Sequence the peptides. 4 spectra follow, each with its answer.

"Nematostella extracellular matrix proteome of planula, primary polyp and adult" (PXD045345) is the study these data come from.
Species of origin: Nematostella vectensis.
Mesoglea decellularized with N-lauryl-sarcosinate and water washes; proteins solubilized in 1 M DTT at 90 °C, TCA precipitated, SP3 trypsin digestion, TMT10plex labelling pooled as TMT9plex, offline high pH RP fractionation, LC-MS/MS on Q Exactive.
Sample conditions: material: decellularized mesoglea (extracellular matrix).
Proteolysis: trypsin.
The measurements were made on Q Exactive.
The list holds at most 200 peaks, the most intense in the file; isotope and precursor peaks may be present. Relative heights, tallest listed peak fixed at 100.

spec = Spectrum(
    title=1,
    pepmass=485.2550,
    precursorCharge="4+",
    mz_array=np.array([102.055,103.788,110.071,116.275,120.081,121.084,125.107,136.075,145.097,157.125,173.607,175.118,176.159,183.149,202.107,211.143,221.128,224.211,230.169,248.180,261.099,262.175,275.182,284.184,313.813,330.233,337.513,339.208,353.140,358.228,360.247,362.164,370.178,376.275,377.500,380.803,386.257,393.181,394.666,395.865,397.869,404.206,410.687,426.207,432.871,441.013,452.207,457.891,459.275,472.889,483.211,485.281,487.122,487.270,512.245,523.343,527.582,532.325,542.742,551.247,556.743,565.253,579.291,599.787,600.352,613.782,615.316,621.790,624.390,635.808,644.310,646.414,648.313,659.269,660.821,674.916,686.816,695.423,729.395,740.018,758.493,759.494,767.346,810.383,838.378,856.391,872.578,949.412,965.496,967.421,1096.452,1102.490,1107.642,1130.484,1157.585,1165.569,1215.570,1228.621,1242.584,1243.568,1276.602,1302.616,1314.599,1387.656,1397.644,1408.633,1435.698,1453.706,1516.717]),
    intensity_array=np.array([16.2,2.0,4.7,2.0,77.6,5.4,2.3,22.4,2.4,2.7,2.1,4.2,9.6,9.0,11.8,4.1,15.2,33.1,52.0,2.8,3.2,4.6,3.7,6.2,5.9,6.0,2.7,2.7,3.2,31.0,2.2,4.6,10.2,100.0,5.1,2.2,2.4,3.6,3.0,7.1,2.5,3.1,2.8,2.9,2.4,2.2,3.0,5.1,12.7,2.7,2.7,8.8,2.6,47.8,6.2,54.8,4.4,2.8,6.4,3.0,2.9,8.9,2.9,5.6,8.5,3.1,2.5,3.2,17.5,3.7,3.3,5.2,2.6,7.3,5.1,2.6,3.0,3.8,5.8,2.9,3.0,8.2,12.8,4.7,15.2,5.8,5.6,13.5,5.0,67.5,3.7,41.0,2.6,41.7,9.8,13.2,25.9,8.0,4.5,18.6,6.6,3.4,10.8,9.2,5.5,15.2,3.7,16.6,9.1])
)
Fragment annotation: 376.275 y1 +K[+229.1629]; 523.343 y2 +F; 262.175 y2(2+); 624.390 y3 +T; 695.423 y4 +A; 358.228 b1 +[+229.1629]-Q; 487.270 b2 +E; 600.352 b3 +L; 767.346 b4 +E[+37.9469]; 838.378 b5 +A; 967.421 b6 +E; 1130.484 b7 +Y; 1243.568 b8 +L; 1314.599 b9 +A; 339.208 y4-H2O(2+); 660.821 y9-H2O(2+); 949.412 b6-H2O; 1397.644 b10-H2O; 330.233 a1; 459.275 a2; 810.383 a5; 1102.490 a7; 1215.570 a8; 102.055 Imm-E; 120.081 Imm-F; 136.075 Imm-Y; 230.169 whole tag; 121.084 Imm-F M+1
Assignment: [+229.1629]-QELEAEYLATFK[+229.1629] plus a calcium ion in place of two protons (+37.947 Da), site not determined
ID confidence: 0.90
Also possible: none in contention

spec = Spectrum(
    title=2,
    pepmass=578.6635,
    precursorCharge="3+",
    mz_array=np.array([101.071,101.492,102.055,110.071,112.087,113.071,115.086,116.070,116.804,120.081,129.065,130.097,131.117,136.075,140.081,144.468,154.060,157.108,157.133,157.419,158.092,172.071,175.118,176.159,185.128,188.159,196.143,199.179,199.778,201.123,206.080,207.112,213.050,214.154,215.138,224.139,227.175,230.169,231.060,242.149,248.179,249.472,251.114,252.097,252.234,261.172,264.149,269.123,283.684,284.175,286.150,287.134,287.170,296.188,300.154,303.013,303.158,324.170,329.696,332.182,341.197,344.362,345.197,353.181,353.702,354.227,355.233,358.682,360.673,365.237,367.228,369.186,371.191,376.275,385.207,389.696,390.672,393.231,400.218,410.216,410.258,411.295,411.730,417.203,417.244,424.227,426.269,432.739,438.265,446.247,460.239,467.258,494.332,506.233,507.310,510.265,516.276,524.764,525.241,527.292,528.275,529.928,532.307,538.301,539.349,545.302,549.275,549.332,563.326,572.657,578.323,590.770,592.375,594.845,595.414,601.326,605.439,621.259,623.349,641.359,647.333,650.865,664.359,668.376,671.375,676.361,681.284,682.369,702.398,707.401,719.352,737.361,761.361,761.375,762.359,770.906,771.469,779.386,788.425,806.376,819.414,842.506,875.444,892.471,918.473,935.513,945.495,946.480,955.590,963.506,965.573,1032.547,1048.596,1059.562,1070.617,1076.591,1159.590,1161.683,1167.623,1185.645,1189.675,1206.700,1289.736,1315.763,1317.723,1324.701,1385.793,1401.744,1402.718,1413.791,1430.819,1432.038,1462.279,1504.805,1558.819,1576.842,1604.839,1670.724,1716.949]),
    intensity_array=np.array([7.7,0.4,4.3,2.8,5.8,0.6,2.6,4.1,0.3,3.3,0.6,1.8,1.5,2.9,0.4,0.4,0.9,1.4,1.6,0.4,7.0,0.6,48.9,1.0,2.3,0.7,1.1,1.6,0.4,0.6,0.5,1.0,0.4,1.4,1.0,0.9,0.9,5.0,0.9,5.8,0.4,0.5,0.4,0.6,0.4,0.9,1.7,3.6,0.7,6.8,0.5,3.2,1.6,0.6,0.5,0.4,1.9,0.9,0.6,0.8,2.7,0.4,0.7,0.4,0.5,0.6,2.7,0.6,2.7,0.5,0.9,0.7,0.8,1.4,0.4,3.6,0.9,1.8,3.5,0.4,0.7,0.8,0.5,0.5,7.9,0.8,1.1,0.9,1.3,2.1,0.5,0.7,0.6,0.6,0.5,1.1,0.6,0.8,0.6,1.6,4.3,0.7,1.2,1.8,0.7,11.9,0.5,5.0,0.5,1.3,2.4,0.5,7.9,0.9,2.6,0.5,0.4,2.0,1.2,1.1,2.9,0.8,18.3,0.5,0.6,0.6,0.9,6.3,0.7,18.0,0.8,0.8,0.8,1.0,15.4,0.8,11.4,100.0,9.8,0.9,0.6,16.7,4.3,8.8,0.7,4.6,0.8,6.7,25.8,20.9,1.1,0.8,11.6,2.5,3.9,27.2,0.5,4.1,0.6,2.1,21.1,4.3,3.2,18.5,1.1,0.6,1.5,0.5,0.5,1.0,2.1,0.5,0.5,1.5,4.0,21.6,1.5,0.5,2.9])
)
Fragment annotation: 175.118 y1 +R; 417.244 y3 +LE; 545.302 y4 +Q; 329.696 y5(2+) +L; 771.469 y6 +L; 842.506 y7 +A; 955.590 y8 +I; 1070.617 y9 +D; 1185.645 y10 +D; 671.375 y11(2+) +R; 393.231 b1 +[+229.1629]-Y; 549.332 b2 +R; 664.359 b3 +D; 779.386 b4 +D; 892.471 b5 +I; 963.506 b6 +A; 1076.591 b7 +L; 1189.675 b8 +L; 1317.723 b9 +Q; 1430.819 b10 +L; 157.108 y1-H2O; 158.092 y1-NH3; 286.150 y2-H2O; 287.134 y2-NH3; 400.218 y3-NH3; 527.292 y4-H2O; 528.275 y4-NH3; 264.149 y4-H2O(2+); 641.359 y5-NH3; 1167.623 y10-H2O; 532.307 b2-NH3; 647.333 b3-NH3; 324.170 b3-NH3(2+); 761.375 b4-H2O; 762.359 b4-NH3; 875.444 b5-NH3; 945.495 b6-H2O; 946.480 b6-NH3; 1059.562 b7-NH3; 1413.791 b10-NH3; 707.401 b10-NH3(2+); 365.237 a1; 935.513 a6; 1048.596 a7; 1161.683 a8; 1289.736 a9; 572.657 precursor-H2O(3+); 157.133 internal IA-CO; 185.128 internal IA; 199.179 internal LL-CO; 214.154 internal LQ-CO; 227.175 internal LL; 231.060 internal DD; 242.149 internal LQ; 300.154 internal DIA; 353.181 internal QLE-H2O; 355.233 internal LLQ; 371.191 internal QLE; 411.295 internal IALL; 426.269 internal ALLQ; 101.071 Imm-Q; 102.055 Imm-E; 112.087 Imm-R-NH3; 136.075 Imm-Y; 230.169 whole tag
Assignment: [+229.1629]-YRDDIALLQLER
ID confidence: 0.99
Also possible: none in contention
Modifications: a TMT 6/10/11-plex tag on the N-terminus; Chemical formula: C74[13C]4H129N20[15N]O23; Theoretical neutral mass: 1732.9675 Da

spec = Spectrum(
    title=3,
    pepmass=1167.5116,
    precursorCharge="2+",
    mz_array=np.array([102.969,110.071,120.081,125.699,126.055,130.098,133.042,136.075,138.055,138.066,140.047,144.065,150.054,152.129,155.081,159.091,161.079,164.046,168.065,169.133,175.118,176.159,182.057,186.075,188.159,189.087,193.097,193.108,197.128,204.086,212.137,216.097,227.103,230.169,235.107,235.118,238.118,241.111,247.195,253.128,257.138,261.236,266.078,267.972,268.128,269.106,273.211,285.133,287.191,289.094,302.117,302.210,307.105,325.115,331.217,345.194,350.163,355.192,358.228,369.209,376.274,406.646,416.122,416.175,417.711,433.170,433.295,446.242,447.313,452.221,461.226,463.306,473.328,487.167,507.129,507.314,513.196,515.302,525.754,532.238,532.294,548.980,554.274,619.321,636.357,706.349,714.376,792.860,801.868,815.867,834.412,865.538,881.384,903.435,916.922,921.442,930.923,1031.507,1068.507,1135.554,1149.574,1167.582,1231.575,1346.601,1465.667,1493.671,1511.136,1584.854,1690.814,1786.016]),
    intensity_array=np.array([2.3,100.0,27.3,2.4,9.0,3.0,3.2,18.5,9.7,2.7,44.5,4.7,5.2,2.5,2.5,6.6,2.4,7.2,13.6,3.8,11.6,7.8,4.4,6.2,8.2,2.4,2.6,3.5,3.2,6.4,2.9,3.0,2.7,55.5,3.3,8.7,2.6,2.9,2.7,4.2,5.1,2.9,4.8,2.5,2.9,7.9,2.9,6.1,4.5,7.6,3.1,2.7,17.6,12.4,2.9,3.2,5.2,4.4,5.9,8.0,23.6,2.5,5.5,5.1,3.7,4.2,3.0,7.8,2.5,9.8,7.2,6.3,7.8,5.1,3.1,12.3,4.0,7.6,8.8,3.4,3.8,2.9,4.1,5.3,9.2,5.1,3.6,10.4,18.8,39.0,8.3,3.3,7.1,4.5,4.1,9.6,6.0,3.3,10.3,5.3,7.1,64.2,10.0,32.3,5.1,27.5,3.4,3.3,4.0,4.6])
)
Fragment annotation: 287.191 b1 +[+229.1629]-G; 358.228 b2 +A; 532.294 b4 +SS; 619.321 b5 +S; 706.349 b6 +S; 834.412 b7 +Q; 921.442 b8 +S; 1068.507 b9 +F; 1231.575 b10 +Y; 1346.601 b11 +D; 1493.671 b12 +F; 815.867 b13(2+) +H; 881.384 b14(2+) +M; 930.923 b15(2+) +V; 903.435 b8-H2O; 1465.667 a12; 416.175 internal FHM; 513.196 internal SFYD; 110.071 Imm-H; 120.081 Imm-F; 136.075 Imm-Y; 230.169 whole tag
Assignment: [+229.1629]-GASSSSQSFYDFHMVYYE
ID confidence: 0.99
Also possible: none in contention
Modifications: a TMT 6/10/11-plex tag on the N-terminus; Chemical formula: C103[13C]4H145N22[15N]O34S; Theoretical neutral mass: 2333.0150 Da

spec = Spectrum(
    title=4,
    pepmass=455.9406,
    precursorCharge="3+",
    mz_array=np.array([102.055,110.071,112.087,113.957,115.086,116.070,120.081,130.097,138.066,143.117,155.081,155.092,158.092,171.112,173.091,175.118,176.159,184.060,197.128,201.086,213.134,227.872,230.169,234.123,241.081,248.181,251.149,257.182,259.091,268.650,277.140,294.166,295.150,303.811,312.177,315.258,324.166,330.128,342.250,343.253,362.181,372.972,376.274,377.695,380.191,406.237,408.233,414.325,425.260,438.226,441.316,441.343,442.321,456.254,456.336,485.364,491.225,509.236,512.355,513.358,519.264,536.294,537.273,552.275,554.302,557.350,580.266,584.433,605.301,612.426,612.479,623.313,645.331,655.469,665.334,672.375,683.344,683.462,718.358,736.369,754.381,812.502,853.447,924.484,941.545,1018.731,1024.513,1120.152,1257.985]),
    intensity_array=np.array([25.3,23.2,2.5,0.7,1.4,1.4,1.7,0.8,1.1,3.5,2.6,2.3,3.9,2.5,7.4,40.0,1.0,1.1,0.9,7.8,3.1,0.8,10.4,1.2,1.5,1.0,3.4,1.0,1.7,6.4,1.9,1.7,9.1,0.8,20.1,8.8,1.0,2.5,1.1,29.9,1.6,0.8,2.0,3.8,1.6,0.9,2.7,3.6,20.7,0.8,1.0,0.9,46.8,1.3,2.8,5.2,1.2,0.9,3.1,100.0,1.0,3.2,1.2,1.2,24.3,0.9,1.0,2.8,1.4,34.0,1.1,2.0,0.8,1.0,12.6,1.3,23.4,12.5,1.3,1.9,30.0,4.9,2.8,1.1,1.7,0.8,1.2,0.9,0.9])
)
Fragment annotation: 175.118 y1 +R; 312.177 y2 +H; 425.260 y3 +L; 213.134 y3(2+); 554.302 y4 +E; 683.344 y5 +E; 754.381 y6 +A; 377.695 y6(2+); 853.447 y7 +V; 924.484 y8 +A; 343.253 b1 +[+229.1629]-I; 442.321 b2 +V; 513.358 b3 +A; 612.426 b4 +V; 683.462 b5 +A; 812.502 b6 +E; 941.545 b7 +E; 158.092 y1-NH3; 294.166 y2-H2O; 295.150 y2-NH3; 408.233 y3-NH3; 536.294 y4-H2O; 537.273 y4-NH3; 268.650 y4-H2O(2+); 665.334 y5-H2O; 736.369 y6-H2O; 315.258 a1; 414.325 a2; 485.364 a3; 584.433 a4; 655.469 a5; 143.117 internal VA-CO; 171.112 internal VA; 173.091 internal AE-CO; 201.086 internal AE; 241.081 internal EE-H2O; 251.149 internal LH; 259.091 internal EE; 330.128 internal AEE; 362.181 internal ELH-H2O; 380.191 internal ELH; 509.236 internal EELH; 102.055 Imm-E; 110.071 Imm-H; 112.087 Imm-R-NH3; 230.169 whole tag
Assignment: [+229.1629]-IVAVAEELHR
ID confidence: 0.99
Also possible: none in contention
Modifications: a TMT 6/10/11-plex tag on the N-terminus; Chemical formula: C58[13C]4H105N16[15N]O17; Theoretical neutral mass: 1364.7979 Da